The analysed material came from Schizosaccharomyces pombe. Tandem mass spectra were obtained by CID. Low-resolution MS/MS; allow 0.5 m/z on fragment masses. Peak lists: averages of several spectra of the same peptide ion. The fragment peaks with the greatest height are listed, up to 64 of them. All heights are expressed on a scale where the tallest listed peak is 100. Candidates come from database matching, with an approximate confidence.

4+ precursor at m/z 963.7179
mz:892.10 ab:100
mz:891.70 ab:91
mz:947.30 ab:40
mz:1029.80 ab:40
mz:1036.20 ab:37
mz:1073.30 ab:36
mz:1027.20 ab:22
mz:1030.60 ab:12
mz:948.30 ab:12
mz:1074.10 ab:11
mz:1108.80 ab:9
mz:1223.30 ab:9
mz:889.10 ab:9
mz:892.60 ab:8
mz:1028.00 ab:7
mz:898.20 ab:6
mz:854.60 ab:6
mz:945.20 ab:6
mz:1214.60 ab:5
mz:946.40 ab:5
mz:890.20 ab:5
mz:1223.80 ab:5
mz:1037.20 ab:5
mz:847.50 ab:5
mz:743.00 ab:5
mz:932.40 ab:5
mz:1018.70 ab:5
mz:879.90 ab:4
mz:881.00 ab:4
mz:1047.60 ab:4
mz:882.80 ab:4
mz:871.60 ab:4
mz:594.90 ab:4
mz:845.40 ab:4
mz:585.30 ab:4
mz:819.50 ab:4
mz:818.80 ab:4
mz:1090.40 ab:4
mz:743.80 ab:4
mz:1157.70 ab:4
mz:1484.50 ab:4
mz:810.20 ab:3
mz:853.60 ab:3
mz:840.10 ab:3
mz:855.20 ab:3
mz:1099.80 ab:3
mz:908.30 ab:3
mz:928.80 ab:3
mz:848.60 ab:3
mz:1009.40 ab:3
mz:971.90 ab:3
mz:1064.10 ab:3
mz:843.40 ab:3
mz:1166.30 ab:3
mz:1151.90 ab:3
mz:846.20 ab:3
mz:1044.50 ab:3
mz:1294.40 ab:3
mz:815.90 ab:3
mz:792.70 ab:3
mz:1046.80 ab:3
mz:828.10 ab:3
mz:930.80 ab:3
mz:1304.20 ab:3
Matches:
#1 KDELVENSESYINDASFEPTVPIYESHVSAPGISK | high, 90%
PTMs: none | Elemental formula: C170H259N41O61 | Theoretical neutral mass: 3850.8425 Da | Explained intensity: 42% | Cleavages seen: 8 of 34 | Source protein: rRNA-processing protein fcf2 (fcf2, O42877) | Position in protein: 68-102
Interpreted peaks: 585.30 -> b5, 889.10 -> b16-H2O 2+, 891.70 -> y17 2+, 1027.20 -> b18-H2O 2+, 1029.80 -> y19 2+, 1036.20 -> b18 2+, 1044.50 -> b9, 1073.30 -> y20 2+, 1108.80 -> y21 2+, 1166.30 -> y22 2+, 1223.30 -> y23 2+